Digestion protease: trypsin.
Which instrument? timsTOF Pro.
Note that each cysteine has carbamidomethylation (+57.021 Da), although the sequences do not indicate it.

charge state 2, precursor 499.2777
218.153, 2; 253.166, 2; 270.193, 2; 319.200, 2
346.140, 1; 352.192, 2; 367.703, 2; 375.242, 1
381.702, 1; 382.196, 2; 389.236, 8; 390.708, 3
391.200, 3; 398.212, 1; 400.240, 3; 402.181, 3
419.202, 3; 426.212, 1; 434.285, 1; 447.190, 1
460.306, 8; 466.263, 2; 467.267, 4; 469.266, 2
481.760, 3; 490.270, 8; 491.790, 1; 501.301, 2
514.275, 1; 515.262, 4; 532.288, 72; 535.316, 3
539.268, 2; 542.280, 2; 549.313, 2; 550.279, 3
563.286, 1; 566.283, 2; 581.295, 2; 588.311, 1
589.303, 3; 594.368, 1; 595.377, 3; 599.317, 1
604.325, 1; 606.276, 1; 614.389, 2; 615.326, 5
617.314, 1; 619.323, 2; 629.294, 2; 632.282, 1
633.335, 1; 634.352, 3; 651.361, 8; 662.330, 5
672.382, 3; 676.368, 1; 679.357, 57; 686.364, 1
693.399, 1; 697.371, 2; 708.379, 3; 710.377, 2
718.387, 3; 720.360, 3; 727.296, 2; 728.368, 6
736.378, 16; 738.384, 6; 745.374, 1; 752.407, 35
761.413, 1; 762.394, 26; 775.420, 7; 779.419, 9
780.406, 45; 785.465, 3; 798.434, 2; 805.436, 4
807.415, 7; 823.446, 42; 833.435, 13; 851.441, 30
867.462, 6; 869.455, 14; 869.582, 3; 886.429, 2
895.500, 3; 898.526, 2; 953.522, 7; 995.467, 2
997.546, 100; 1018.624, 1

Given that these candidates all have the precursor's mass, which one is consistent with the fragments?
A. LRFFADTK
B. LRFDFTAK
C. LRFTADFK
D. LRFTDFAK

Option B: LRFDFTAK. A count of matched b and y ions gives 4 for A, 11 for B, 4 for C and 8 for D.

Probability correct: 99%
Fragment matches: 218.153 -> y2 | 253.166 -> b2-NH3 | 270.193 -> b2 | 319.200 -> y3 | 381.702 -> b6-H2O 2+ | 382.196 -> b6-NH3 2+ | 390.708 -> b6 2+ | 400.240 -> b3-NH3 | 419.202 -> int. RFD | 466.263 -> y4 | 490.270 -> parent-H2O 2+ | 514.275 -> b4-H2O | 515.262 -> b4-NH3 | 532.288 -> b4 | 563.286 -> y5-H2O | 581.295 -> y5 | 651.361 -> a5 | 662.330 -> b5-NH3 | 679.357 -> b5 | 728.368 -> y6 | 752.407 -> a6 | 762.394 -> b6-H2O | 780.406 -> b6 | 823.446 -> a7 | 833.435 -> b7-H2O | 851.441 -> b7 | 997.546 -> parent